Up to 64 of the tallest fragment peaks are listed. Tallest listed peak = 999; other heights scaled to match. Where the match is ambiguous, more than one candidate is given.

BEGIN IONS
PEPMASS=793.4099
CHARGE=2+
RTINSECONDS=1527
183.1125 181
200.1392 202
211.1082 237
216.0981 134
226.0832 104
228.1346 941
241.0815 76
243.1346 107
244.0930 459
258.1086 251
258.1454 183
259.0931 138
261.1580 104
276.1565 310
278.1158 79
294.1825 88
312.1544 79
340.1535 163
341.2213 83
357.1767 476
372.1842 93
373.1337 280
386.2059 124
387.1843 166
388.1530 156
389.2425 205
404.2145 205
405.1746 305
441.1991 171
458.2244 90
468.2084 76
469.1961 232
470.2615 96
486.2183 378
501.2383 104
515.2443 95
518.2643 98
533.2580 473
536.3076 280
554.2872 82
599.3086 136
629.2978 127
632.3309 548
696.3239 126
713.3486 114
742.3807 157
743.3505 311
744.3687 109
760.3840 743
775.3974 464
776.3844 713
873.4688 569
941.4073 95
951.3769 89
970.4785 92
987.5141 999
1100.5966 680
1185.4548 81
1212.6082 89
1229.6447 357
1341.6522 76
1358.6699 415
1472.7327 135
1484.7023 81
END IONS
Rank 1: INEELNIQVEQEK
Estimated confidence: confident
Mods: none; Molecular formula: C67H112N18O26; Share of listed intensity explained: 76%; Precursor neutral mass: 1584.805 Da; Order not fixed by the main ion series: E12-K13
Peak annotations:
- 987.51: y8
- 228.13: b2
- 760.38: y6
- 1100.60: y9
- 873.47: y7
- 632.33: y5
- 357.18: b3
- 533.26: y4
- 244.09: NE internal
- 1358.67: y11
- 486.22: b4
- 1229.64: y10
- 743.35: y6-17
- 276.16: y2
- 373.13: NEE internal
- 258.11: EQ internal
- 211.11: b2-17
- 469.20: b4-17
- 404.21: y3
- 200.14: a2
- 258.15: y2-18
- 387.18: y3-17
- 340.15: b3-17
- 742.38: y6-18
- 259.09: EE internal
- 599.31: b5
- 1472.73: y12
- 216.10: NE-28 internal
- 696.32: b6-17
- 386.21: y3-18
- 713.35: b6
- 243.13: EL internal
- 226.08: NE-18 internal
- 470.26: ELNI internal
- 515.24: y4-18
- 372.18: y6-17^2
- 970.48: y8-17
- 458.22: a4
- 1212.61: y10-17
- 341.22: LNI internal
- 468.21: b4-18
- 241.08: EE-18 internal
- 1341.65: y11-17

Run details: Cleavage enzyme: trypsin. Fragmented by HCD.